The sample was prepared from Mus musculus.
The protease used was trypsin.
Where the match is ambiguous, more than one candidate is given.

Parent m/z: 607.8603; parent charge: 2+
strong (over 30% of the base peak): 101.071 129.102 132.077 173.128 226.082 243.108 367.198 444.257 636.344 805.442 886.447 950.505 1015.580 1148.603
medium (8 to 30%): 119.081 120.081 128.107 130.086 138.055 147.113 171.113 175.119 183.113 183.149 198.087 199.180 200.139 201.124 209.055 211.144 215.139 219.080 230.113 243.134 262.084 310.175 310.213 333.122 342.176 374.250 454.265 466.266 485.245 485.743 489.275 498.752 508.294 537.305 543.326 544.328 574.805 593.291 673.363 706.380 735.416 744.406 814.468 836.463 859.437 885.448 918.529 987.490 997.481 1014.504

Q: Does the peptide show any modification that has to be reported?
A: Modifications to report: none.

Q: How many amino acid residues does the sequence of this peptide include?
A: A total of 11 residues.

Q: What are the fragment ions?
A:
- 129.10: y1-H2O+
- 130.09: y1-NH3+
- 147.11: y1+
- 183.11: b2-NH3+
- 200.14: b2+
- 310.18: y2+
- 508.29: y9++
- 593.29: y5+
- 706.38: y6+
- 805.44: y7+
- 918.53: y8+
- 1015.58: y9+

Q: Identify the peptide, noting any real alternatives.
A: AKPLVLGPEYK
Estimated confidence: confident, 99%
Further peaks fit a co-eluting peptide: NQVAM(ox)NPTNTVFDAKR, charge 3, m/z 607.97; its peaks: y1+ 175.12, b2+ 243.11, b3+ 342.18, y3+ 374.25, y4+ 489.28, y5+ 636.34, y6+ 735.42, y7+ 836.46, y8+ 950.51, y10+ 1148.60